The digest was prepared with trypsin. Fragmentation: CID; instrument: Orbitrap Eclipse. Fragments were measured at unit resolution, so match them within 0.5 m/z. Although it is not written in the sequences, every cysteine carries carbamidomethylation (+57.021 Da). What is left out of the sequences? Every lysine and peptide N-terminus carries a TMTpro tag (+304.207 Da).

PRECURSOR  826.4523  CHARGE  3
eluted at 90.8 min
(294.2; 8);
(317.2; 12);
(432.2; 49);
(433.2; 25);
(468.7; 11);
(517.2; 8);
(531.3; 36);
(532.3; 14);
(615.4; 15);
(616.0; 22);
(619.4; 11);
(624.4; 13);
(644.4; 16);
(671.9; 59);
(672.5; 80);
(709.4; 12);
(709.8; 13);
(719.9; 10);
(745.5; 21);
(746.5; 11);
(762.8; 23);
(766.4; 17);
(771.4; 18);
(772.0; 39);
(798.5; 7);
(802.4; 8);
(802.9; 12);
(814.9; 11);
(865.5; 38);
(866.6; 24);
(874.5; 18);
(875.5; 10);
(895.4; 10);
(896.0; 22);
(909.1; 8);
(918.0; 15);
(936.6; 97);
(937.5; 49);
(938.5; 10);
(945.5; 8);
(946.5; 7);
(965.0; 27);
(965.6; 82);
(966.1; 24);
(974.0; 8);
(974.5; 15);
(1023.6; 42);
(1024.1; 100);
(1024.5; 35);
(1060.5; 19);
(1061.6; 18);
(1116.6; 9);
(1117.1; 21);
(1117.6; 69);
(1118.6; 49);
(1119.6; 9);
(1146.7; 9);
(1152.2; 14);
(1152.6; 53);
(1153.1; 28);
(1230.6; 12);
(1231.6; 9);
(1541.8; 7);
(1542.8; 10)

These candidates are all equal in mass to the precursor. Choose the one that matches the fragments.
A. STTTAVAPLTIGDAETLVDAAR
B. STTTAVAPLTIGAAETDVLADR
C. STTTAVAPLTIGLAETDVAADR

STTTAVAPLTIGDAETLVDAAR, labeled A.

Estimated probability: 0.99
Ion assignments:
y3: 317.2
y4: 432.2
y5: 531.3
y6: 644.4
y7: 745.5
y8: 874.5
y9: 945.5
y10: 1060.5
y11: 1117.6
y12: 1230.6
y12^2+: 616.0
y15: 1541.8
y15^2+: 771.4
b5: 766.4
b6: 865.5
b7: 936.6
b9: 1146.7
b10^2+: 624.4
b12^2+: 709.8
b14^2+: 802.9
b17^2+: 974.5
b18^2+: 1024.1
b20^2+: 1117.1
b21^2+: 1152.2
b11-H2O^2+: 671.9
b17-H2O^2+: 965.0
y5 isotope: 532.3
y7 isotope: 746.5
b6 isotope: 866.6
y8 isotope: 875.5
b7 isotope: 937.5
y11 isotope: 1118.6
y12 isotope: 1231.6